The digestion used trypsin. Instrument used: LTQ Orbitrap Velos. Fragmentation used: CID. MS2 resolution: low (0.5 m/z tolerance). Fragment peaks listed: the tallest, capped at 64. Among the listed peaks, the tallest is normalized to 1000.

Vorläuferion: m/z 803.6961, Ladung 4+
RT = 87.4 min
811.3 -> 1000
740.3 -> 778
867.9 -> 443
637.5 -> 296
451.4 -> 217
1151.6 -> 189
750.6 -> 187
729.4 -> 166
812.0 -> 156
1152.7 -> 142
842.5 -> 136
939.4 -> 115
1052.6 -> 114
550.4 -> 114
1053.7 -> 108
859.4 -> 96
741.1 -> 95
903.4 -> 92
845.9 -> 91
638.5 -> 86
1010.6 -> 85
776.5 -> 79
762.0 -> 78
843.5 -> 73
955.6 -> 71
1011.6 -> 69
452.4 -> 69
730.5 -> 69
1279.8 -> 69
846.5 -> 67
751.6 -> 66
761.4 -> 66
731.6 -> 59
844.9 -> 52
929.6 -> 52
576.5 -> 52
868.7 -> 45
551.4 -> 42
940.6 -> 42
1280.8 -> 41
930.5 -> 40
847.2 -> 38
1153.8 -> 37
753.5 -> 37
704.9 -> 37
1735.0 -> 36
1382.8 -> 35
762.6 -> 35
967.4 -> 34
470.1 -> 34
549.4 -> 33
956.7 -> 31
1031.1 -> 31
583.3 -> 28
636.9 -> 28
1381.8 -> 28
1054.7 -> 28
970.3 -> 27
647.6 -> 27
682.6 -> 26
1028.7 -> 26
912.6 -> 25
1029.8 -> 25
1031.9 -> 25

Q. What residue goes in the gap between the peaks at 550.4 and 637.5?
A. The gap comes to 87.1. The residue that fits is serine (S), residue mass 87.0.

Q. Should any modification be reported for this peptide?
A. Yes, it has an iTRAQ 8-plex tag on the N-terminus, carbamidomethylation on C16 and an iTRAQ 8-plex tag on K22.

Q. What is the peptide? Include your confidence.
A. (+304.21)-DQVEYLVQQNVIPPFC(+57.02)NLLSVK(+304.21)
P(correct): 0.99
Also possible: -

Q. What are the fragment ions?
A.
  451.4 y1 +K(+304.21)
  550.4 y2 +V
  637.5 y3 +S
  750.6 y4 +L
  1381.8 y9
  740.3 y10^2 +P
  845.9 y12^2 +VI
  903.4 y13^2 +N
  967.4 y14^2 +Q
  1031.1 y15^2 +Q
  776.5 b4
  939.4 b5 +Y
  1052.6 b6 +L
  1151.6 b7 +V
  1279.8 b8 +Q
  811.3 b11^2 +QNV
  867.9 b12^2 +I
  955.6 b14-H2O^2
  452.4 y1 13C
  551.4 y2 13C
  638.5 y3 13C
  751.6 y4 13C
  940.6 b5 13C
  1152.7 b7 13C
  1280.8 b8 13C

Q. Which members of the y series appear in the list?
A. y1, y2, y3, y4, y9, y10, y12, y13, y14 and y15.

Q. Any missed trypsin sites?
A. Missed sites: 0.

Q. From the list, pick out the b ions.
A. b4, b5, b6, b7, b8, b11 and b12.

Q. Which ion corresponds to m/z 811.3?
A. The peak at m/z 811.3 is the ion b11^2, which here means the first 11 residues (DQVEYLVQQNV), charge 2+.